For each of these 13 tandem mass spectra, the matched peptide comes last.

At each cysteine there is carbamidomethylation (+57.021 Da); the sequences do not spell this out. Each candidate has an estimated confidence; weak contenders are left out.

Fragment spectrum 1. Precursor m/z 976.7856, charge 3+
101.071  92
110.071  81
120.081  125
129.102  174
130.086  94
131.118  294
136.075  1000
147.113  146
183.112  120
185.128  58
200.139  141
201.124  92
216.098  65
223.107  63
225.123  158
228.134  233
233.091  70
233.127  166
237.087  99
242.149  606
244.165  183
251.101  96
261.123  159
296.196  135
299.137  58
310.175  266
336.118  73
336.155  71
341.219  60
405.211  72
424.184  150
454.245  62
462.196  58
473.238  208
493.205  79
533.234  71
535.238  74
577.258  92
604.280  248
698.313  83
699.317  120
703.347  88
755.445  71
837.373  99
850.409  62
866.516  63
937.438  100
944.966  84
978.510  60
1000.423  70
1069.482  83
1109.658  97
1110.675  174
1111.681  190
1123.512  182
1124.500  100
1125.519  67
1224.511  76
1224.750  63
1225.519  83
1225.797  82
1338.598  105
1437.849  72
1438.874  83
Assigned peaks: Q immonium at 101.071 | F immonium at 120.081 | y1-H2O at 129.102 | y1-NH3 at 130.086 | Y immonium at 136.075 | y1 at 147.113 | int. LN-CO at 200.139 | int. NT at 216.098 | int. YS-CO at 223.107 | b2-NH3 at 225.123 | int. LN at 228.134 | int. YS-H2O at 233.091 | int. PY-CO at 233.127 | b2 at 242.149 | int. YS at 251.101 | int. PY at 261.123 | y2 at 310.175 | int. YGD at 336.118 | int. LNL at 341.219 | b3 at 405.211 | int. PYY at 424.184 | y3 at 473.238 | b5 at 577.258 | y4 at 604.280 | y5 at 703.347 | b7 at 837.373 | y6 at 850.409 | y7 at 937.438 | y9 at 1123.512 | y11 at 1338.598
Putative peptide: LQYGDPYYSYLNLNTGESFVMYYK
Confidence in the match: 99%
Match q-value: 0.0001
Order not shown by the fragments: L1-Q2, G4-D5, P6-Y7, Y8-L13, N14-T15, G16-E17

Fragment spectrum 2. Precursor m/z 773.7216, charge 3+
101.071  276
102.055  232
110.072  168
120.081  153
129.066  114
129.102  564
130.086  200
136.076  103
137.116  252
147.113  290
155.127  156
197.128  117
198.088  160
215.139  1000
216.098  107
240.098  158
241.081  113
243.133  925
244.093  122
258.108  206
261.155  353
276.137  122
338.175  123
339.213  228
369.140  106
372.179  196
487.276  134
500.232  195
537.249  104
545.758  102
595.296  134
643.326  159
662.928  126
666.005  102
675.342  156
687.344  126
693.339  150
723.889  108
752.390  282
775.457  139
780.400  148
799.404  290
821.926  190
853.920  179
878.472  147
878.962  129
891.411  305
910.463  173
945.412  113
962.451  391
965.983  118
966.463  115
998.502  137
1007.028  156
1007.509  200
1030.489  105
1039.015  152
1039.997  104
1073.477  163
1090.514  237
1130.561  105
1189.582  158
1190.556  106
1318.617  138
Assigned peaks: Q immonium at 101.071 | E immonium at 102.055 | y1-H2O at 129.102 | y1-NH3 at 130.086 | y1 at 147.113 | a2 at 215.139 | int. EN-CO at 216.098 | int. EQ-H2O at 240.098 | b2 at 243.133 | int. EN at 244.093 | int. EQ at 258.108 | y2 at 261.155 | int. M[+15.9949]K at 276.137 | y5++ at 338.175 | b3 at 372.179 | b4 at 500.232 | y9-NH3++ at 537.249 | y9++ at 545.758 | y10++ at 595.296 | y5 at 675.342 | precursor-CH4SO+++ at 752.390 | y13++ at 780.400 | y14-CH4SO++ at 821.926 | y14++ at 853.920 | y7 at 891.411 | y15++ at 910.463 | y8-NH3 at 945.412 | y8 at 962.451 | y16-NH3++ at 965.983 | y17-NH3++ at 1030.489 | y17++ at 1039.015 | y9-NH3 at 1073.477 | y9 at 1090.514 | b9 at 1130.561 | y10 at 1189.582 | y11 at 1318.617
Putative peptide: LEEQLM[+15.9949]KLEVQATDREENK
Confidence in the match: 99%
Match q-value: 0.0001
Order not shown by the fragments: L1-E2, K7-L8, T13-D14, R15-E17

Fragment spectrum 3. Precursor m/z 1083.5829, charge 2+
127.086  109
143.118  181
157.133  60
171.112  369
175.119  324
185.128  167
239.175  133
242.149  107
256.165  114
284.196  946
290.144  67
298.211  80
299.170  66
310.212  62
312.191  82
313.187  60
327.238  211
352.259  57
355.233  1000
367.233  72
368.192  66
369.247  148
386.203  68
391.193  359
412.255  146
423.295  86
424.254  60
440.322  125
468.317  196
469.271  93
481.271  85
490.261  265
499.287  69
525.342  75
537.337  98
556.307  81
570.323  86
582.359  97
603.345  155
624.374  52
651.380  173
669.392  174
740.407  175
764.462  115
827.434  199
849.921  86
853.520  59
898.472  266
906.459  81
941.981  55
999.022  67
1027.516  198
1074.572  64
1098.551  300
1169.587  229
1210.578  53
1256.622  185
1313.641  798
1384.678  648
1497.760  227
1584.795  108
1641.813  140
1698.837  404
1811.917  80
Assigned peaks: a2 at 143.118 | int. LA-CO at 157.133 | b2 at 171.112 | y1 at 175.119 | int. LA at 185.128 | int. ALG at 242.149 | b3 at 284.196 | y2 at 290.144 | int. LAL at 298.211 | int. ALGG at 299.170 | a4 at 327.238 | b4 at 355.233 | y3 at 391.193 | a5 at 440.322 | b5 at 468.317 | y4 at 490.261 | b6 at 525.342 | b7 at 582.359 | y5 at 603.345 | b8-H2O at 651.380 | b8 at 669.392 | y6 at 740.407 | b9-H2O at 764.462 | y7 at 827.434 | y18++ at 849.921 | b10 at 853.520 | y8 at 898.472 | y19++ at 906.459 | y20++ at 941.981 | y9 at 1027.516 | precursor-H2O++ at 1074.572 | y10 at 1098.551 | y11 at 1169.587 | y12 at 1256.622 | y13 at 1313.641 | y14 at 1384.678 | y15 at 1497.760 | y16 at 1584.795 | y17 at 1641.813 | y18 at 1698.837 | y19 at 1811.917
Putative peptide: AVLALGGSLAGSAAEASHLVTDR
Confidence in the match: 99%
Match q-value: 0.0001
Order not shown by the fragments: A1-V2

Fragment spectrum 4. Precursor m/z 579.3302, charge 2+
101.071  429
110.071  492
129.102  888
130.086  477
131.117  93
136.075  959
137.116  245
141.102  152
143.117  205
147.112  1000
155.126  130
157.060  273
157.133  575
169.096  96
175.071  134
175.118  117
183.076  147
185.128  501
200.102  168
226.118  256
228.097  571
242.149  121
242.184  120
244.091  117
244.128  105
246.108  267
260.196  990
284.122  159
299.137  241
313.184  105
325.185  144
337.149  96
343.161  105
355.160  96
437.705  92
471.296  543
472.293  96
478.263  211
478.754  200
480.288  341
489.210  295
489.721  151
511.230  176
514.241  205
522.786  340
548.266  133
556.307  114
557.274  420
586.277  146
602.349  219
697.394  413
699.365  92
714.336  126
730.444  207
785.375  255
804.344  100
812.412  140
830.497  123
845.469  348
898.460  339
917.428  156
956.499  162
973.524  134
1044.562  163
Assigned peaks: Q immonium at 101.071 | y1-H2O at 129.102 | y1-NH3 at 130.086 | y1 at 147.112 | a2 at 157.133 | b2 at 185.128 | y2-H2O at 242.184 | y2 at 260.196 | b3 at 313.184 | int. LND at 343.161 | y8-H2O++ at 478.263 | y8-NH3++ at 478.754 | y9++ at 522.786 | b5 at 556.307 | y5 at 602.349 | y6 at 730.444 | y7 at 845.469 | b8 at 898.460 | y8-NH3 at 956.499 | y8 at 973.524 | y9 at 1044.562
Putative peptide: IAQDKLNDIK
Confidence in the match: 99%
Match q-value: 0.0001
Order not shown by the fragments: L6-D8

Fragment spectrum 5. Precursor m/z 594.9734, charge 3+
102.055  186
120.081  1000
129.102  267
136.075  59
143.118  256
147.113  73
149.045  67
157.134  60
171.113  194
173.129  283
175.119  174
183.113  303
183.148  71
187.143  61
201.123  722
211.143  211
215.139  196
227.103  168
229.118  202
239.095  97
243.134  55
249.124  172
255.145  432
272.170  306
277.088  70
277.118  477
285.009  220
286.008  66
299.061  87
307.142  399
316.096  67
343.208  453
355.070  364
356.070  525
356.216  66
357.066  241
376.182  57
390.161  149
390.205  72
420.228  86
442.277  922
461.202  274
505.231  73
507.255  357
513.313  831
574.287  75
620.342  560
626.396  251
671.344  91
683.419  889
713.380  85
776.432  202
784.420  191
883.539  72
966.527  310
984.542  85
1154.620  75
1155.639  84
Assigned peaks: a1 at 102.055 | F immonium at 120.081 | y1-H2O at 129.102 | y1 at 147.113 | a2 at 201.123 | b2 at 229.118 | y2 at 307.142 | int. ELL at 356.216 | b3 at 376.182 | y3 at 420.228 | b4 at 505.231 | y4 at 507.255 | y10-H2O++ at 574.287 | y5 at 620.342 | b6-H2O at 713.380 | y7 at 776.432
Putative peptide: EVFELLEM[+15.9949]GVLSLCK
Confidence in the match: 99%
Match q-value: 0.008
Order not shown by the fragments: E1-V2, L5-M8, G9-V10

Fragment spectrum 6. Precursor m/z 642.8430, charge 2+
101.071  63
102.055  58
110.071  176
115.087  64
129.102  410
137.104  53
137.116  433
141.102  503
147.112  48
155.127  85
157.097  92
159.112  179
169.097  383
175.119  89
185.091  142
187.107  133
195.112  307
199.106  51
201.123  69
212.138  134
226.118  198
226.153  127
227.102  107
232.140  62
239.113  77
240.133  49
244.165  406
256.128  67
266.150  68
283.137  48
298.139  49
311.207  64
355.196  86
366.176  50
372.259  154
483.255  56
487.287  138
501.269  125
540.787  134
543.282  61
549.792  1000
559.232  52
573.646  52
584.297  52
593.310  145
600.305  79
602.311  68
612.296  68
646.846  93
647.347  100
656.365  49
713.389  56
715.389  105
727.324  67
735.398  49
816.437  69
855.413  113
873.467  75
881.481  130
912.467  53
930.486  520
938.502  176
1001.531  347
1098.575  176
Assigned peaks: y1-H2O at 129.102 | y1 at 147.112 | int. SP-CO at 157.097 | a2 at 159.112 | b2-H2O at 169.097 | int. SP at 185.091 | b2 at 187.107 | int. PAG at 226.118 | y2-H2O at 226.153 | y2 at 244.165 | int. SPA at 256.128 | b3-H2O at 266.150 | int. PAGG at 283.137 | b4 at 355.196 | y3 at 372.259 | y4 at 487.287 | y10++ at 501.269 | y11-H2O++ at 540.787 | y11++ at 549.792 | y5-H2O at 584.297 | y12++ at 593.310 | y5 at 602.311 | y6 at 715.389 | y7 at 816.437 | y8 at 873.467 | y9-H2O at 912.467 | y9 at 930.486 | y10 at 1001.531 | y11 at 1098.575
Putative peptide: VSPAGGTLDDKPK
Confidence in the match: 99%
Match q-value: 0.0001
Order not shown by the fragments: none

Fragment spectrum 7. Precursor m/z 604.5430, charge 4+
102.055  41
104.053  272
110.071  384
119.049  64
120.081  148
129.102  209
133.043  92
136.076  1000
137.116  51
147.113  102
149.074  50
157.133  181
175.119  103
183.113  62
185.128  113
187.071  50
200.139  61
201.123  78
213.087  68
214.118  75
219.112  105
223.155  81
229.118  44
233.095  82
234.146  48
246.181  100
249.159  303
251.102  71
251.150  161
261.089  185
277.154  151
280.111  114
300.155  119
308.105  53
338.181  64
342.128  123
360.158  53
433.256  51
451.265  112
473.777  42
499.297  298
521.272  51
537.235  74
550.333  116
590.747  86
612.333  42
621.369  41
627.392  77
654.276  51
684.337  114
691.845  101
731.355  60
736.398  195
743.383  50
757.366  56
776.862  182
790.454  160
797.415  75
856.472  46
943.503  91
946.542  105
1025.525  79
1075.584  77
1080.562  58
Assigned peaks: E immonium at 102.055 | M immonium at 104.053 | H immonium at 110.071 | y1-H2O at 129.102 | C(cam) immonium at 133.043 | Y immonium at 136.076 | y1 at 147.113 | y2 at 246.181 | a2 at 249.159 | b2 at 277.154 | int. HSL at 338.181 | int. PDE at 342.128 | int. MEV at 360.158 | b4 at 537.235 | y6 at 743.383 | y13++ at 776.862 | y7 at 856.472 | y8 at 943.503 | y9 at 1080.562
Putative peptide: YLMEVNLPDEMHSLTCHVVK
Confidence in the match: 90%
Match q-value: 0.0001
Order not shown by the fragments: Y1-L2, M3-E4, V5-L7, P8-M11, T15-V18

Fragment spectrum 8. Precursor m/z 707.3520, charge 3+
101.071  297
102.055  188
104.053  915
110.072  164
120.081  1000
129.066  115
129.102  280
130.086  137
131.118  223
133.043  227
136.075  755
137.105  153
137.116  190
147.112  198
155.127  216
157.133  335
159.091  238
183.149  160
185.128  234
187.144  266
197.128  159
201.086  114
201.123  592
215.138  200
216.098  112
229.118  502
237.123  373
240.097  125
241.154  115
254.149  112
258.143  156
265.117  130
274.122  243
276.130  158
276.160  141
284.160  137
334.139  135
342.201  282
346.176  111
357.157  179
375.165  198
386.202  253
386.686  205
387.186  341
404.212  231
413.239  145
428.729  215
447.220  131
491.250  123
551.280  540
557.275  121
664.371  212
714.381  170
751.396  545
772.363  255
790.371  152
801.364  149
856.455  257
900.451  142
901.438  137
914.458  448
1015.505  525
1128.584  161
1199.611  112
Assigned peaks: Q immonium at 101.071 | E immonium at 102.055 | M immonium at 104.053 | F immonium at 120.081 | y1-H2O at 129.102 | y1-NH3 at 130.086 | C(cam) immonium at 133.043 | Y immonium at 136.075 | y1 at 147.112 | int. AI-CO at 157.133 | int. AI at 185.128 | int. TL-CO at 187.144 | int. TL-H2O at 197.128 | int. LS at 201.123 | int. TL at 215.138 | int. SQ at 216.098 | int. TY-CO at 237.123 | y2-H2O at 258.143 | int. TY at 265.117 | b2 at 274.122 | b3-H2O at 357.157 | b3 at 375.165 | y3-H2O at 386.202 | y3-NH3 at 387.186 | y3 at 404.212 | y4 at 551.280 | b5-H2O at 557.275 | y5 at 664.371 | y6 at 751.396 | b7-H2O at 772.363 | b7 at 790.371 | y7 at 914.458 | y8 at 1015.505 | y9 at 1128.584 | y10 at 1199.611
Putative peptide: ICTLSQSMAITYSLFQEK
Confidence in the match: 99%
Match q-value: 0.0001
Order not shown by the fragments: I1-C2, L4-S7, Q16-E17

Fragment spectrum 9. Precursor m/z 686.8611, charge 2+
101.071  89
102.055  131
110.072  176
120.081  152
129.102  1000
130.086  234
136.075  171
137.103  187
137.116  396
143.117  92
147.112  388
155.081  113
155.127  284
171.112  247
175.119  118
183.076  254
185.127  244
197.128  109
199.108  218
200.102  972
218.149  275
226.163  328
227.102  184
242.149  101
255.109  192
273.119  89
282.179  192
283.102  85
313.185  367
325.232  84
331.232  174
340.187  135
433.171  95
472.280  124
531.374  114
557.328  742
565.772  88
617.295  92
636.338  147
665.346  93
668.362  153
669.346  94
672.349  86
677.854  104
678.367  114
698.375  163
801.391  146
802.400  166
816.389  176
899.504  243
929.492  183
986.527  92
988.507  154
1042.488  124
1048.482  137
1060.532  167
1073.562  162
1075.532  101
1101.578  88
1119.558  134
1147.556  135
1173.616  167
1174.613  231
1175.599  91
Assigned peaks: Q immonium at 101.071 | E immonium at 102.055 | y1-H2O at 129.102 | y1-NH3 at 130.086 | y1 at 147.112 | b2-NH3 at 183.076 | b2 at 200.102 | y2 at 218.149 | b3 at 313.185 | y3 at 331.232 | int. PEL at 340.187 | y5 at 557.328 | y6 at 672.349 | precursor-H2O++ at 677.854 | y7 at 801.391 | b7 at 816.389 | y8 at 929.492 | b9 at 1042.488 | y9 at 1060.532 | y10 at 1173.616 | y10 iso1 at 1174.613
Putative peptide: AQLMKEDPELAK
Confidence in the match: 99%
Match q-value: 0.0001
Order not shown by the fragments: A1-Q2, P8-E9

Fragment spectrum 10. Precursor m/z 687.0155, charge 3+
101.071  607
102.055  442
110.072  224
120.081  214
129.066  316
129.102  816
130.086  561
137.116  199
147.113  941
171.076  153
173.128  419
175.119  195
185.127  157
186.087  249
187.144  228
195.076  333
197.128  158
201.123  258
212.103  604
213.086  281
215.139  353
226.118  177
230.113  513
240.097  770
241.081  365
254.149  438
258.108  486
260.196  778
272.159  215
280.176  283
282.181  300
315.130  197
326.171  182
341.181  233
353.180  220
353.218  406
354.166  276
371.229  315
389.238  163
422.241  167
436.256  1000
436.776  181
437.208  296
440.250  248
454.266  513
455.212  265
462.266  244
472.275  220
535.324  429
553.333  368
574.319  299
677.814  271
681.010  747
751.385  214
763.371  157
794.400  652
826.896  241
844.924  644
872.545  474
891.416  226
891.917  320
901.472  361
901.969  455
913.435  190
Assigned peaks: a1 at 101.071 | E immonium at 102.055 | y1-H2O at 129.102 | y1-NH3 at 130.086 | y1 at 147.113 | int. GQ at 186.087 | int. LT-CO at 187.144 | int. LT-H2O at 197.128 | int. LT at 215.139 | a2 at 230.113 | b2-H2O at 240.097 | b2-NH3 at 241.081 | b2 at 258.108 | y2 at 260.196 | int. GQE at 315.130 | b3-H2O at 353.180 | b3-NH3 at 354.166 | y3-H2O at 371.229 | y3 at 389.238 | b4-NH3 at 455.212 | y5 at 574.319 | b12-H2O++ at 677.814 | precursor-H2O+++ at 681.010 | y14++ at 794.400 | b15-H2O++ at 826.896 | y15++ at 844.924 | b16-H2O++ at 891.416 | b16-NH3++ at 891.917 | y16++ at 901.472 | y16++ iso1 at 901.969
Putative peptide: QELTSQAERAEELGQELK
Confidence in the match: 90%
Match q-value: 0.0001
Order not shown by the fragments: Q1-E2, S5-L13, G14-Q15

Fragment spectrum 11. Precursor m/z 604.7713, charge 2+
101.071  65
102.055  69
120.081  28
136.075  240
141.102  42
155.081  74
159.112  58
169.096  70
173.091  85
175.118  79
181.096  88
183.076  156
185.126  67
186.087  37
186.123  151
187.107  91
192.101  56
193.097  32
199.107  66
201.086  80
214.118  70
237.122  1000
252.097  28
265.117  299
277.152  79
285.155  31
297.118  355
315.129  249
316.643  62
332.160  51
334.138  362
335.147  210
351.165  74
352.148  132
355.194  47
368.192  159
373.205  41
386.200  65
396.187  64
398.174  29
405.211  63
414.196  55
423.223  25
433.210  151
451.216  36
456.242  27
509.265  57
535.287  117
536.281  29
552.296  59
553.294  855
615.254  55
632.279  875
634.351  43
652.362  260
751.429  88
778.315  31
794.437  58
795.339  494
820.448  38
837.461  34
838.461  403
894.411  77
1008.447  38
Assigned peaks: a1 at 102.055 | Y immonium at 136.075 | a2 at 173.091 | y1 at 175.118 | b2-H2O at 183.076 | b2 at 201.086 | int. ANV at 285.155 | b3-H2O at 297.118 | b3 at 315.129 | y5++ at 316.643 | int. YPA at 332.160 | y2 at 335.147 | a4 at 386.200 | b4-H2O at 396.187 | y6++ at 398.174 | b4 at 414.196 | y5-NH3 at 615.254 | y5 at 632.279 | y6-NH3 at 778.315 | y6 at 795.339 | y7 at 894.411 | y8 at 1008.447
Putative peptide: EANVYPAECR
Confidence in the match: 99%
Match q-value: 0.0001
Order not shown by the fragments: E1-A2, P6-E8

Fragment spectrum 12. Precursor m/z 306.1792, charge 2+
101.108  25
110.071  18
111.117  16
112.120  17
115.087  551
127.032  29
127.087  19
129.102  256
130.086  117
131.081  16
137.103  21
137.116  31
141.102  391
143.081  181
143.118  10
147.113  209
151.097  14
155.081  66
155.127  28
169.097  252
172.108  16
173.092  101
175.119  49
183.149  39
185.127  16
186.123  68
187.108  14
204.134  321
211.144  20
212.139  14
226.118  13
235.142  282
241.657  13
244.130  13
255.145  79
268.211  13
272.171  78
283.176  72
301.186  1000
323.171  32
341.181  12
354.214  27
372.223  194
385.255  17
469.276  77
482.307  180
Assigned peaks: K immonium at 101.108 | a2 at 115.087 | int. PG-CO at 127.087 | y1-H2O at 129.102 | y1-NH3 at 130.086 | int. AP-CO at 141.102 | b2 at 143.081 | y1 at 147.113 | int. PG at 155.081 | int. AP at 169.097 | y2-H2O at 186.123 | y2-NH3 at 187.108 | y2 at 204.134 | a3 at 212.139 | int. APG at 226.118 | y5++ at 235.142 | y3-H2O at 283.176 | y3 at 301.186 | int. PAPG at 323.171 | y4-H2O at 354.214 | y4 at 372.223 | y5 at 469.276
Putative peptide: AAPAPGK
Confidence in the match: 95%
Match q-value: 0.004
Order not shown by the fragments: none

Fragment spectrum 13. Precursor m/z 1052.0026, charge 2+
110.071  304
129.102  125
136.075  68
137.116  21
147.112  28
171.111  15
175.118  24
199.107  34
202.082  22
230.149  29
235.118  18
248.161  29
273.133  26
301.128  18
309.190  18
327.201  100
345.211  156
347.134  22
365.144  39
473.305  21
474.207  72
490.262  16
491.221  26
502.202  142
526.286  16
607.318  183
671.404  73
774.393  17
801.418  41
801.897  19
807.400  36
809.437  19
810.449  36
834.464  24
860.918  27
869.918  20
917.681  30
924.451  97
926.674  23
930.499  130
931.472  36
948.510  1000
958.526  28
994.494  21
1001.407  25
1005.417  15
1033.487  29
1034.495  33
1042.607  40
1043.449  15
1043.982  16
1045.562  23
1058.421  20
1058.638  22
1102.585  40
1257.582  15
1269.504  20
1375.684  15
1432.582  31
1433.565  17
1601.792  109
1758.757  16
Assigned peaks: H immonium at 110.071 | y1-H2O at 129.102 | Y immonium at 136.075 | y1 at 147.112 | int. LG at 171.111 | int. PT at 199.107 | b2 at 202.082 | y2-H2O at 230.149 | int. HP at 235.118 | y2 at 248.161 | int. YH-CO at 273.133 | int. YH at 301.128 | y3-H2O at 327.201 | y3 at 345.211 | b3-H2O at 347.134 | b3 at 365.144 | y4 at 473.305 | a4 at 474.207 | int. YPTK at 490.262 | b4 at 502.202 | y6 at 671.404 | y7 at 834.464 | y15-H2O++ at 860.918 | y15++ at 869.918 | y8-H2O at 930.499 | y8-NH3 at 931.472 | y8 at 948.510 | b8 at 1001.407 | y9 at 1045.562 | b9 at 1058.421 | y10 at 1102.585 | y12 at 1375.684 | b12 at 1432.582 | y14 at 1601.792 | b15 at 1758.757
Putative peptide: NSYHPECLGPNYPTKPTK
Confidence in the match: 99%
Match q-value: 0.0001
Order not shown by the fragments: N1-S2, P5-E6, C7-L8, P13-T14

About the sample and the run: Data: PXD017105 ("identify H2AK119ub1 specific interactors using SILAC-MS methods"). Source organism: Homo sapiens. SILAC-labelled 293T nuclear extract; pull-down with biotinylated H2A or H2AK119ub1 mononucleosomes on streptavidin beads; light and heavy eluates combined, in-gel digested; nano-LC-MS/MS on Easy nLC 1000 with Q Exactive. Conditions of this sample: strain: HEK293T; material: nuclear extract pull-down; extract: mononucleosome pull-down, in-gel digest; bait: H2AK119ub1 mononucleosome and unmodified H2A mononucleosome mixed. Protease for the digest: trypsin. MS/MS on Q Exactive, fragmentation by HCD.